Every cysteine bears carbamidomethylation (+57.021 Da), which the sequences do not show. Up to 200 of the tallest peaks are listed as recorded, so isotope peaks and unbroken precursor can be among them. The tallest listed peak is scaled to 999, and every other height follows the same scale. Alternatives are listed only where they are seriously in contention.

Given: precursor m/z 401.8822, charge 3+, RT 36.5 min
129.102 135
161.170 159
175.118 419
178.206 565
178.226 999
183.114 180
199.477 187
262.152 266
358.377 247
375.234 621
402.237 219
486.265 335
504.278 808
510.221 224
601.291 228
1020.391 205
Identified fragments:
175.118: y(1) +R
262.152: y(2) +S
375.234: y(3) +I
504.278: y(4) +E
601.291: b(4)
486.265: y(4)-H2O
Candidate: TK[GG]QEVEISR
Probability: 99%
Error: -0.6 ppm | Matched intensity: 46% | Bond coverage: 5 of 8 | Residues the ladder does not order: T1-E4

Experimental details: Sample from Homo sapiens. The sample: strain: HEK293T; material: cells; extract: K-ε-GG ubiquitin remnant peptide enrichment. Protein cleavage by trypsin. MS/MS on Orbitrap Fusion Lumos, fragmentation by HCD.